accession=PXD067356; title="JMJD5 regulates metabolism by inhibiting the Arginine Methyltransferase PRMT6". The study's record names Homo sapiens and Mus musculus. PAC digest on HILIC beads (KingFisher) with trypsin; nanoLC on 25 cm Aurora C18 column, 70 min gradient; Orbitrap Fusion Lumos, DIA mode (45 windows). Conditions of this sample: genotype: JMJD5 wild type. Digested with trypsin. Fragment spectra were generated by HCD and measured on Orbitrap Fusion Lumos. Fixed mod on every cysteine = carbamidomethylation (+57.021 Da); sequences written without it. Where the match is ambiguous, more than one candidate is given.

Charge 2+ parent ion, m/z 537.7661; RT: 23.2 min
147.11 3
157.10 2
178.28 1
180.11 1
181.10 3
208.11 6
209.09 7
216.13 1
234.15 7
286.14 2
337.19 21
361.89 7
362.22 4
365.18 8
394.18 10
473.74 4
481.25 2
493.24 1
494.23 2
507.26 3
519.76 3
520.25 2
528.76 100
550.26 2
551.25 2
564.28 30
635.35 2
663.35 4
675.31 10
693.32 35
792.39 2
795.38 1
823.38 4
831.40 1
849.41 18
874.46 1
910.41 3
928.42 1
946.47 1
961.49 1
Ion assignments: {"147.11": "y(1)+ +K", "234.15": "y(2)+ +S", "394.18": "y(3)+ +C", "507.26": "y(4)+ +L", "564.28": "y(5)+ +G", "693.32": "y(6)+ +E", "792.39": "y(7)+ +V", "849.41": "y(8)+ +G", "946.47": "y(9)+ +P", "473.74": "y(9)++", "928.42": "b(9)+", "216.13": "y(2)-H2O+", "675.31": "y(6)-H2O+", "831.40": "y(8)-H2O+", "208.11": "b(2)-H2O+", "209.09": "b(2)-NH3+", "365.18": "b(4)-NH3+", "493.24": "b(5)-H2O+", "494.23": "b(5)-NH3+", "550.26": "b(6)-H2O+", "551.25": "b(6)-NH3+", "663.35": "b(7)-H2O+", "823.38": "b(8)-H2O+", "910.41": "b(9)-H2O+", "528.76": "p-H2O++", "157.10": "int. GV", "286.14": "int. GVE"}
Hits: {"QPGVEGLCSK": "very high, 99%"}
Theoretical neutral mass: 1073.5175 Da
Precursor error: +0.1 ppm
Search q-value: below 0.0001
Organism: Homo sapiens